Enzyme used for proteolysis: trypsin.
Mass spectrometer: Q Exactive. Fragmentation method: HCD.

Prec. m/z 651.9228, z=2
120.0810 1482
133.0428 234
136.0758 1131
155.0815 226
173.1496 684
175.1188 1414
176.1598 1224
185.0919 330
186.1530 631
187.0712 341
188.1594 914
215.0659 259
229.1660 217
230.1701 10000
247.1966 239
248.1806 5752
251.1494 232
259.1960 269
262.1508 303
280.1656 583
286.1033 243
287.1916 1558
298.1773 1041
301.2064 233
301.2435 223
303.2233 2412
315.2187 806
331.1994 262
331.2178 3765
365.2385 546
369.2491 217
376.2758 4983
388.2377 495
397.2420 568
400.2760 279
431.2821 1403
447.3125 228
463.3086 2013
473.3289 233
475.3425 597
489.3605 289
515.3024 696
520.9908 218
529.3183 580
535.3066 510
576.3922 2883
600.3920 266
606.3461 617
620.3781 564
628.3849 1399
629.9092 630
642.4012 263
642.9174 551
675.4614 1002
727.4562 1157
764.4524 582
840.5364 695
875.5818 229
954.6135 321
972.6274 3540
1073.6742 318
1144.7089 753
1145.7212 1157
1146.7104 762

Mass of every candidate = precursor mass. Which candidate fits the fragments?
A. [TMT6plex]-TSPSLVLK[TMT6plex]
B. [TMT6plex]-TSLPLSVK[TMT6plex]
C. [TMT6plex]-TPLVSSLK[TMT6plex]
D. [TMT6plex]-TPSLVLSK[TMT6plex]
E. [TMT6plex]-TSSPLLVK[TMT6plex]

Candidate D.

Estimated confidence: 99%
Peak identities:
376.2758: y1
463.3086: y2
576.3922: y3
675.4614: y4
875.5818: y6
972.6274: y7
331.2178: b1
515.3024: b3
628.3849: b4
727.4562: b5
840.5364: b6
954.6135: y7-H2O
303.2233: a1
400.2760: a2
600.3920: a4
642.9174: precursor-H2O²⁺
280.1656: int PSL-H2O
298.1773: int PSL
397.2420: int PSLV
230.1701: whole tag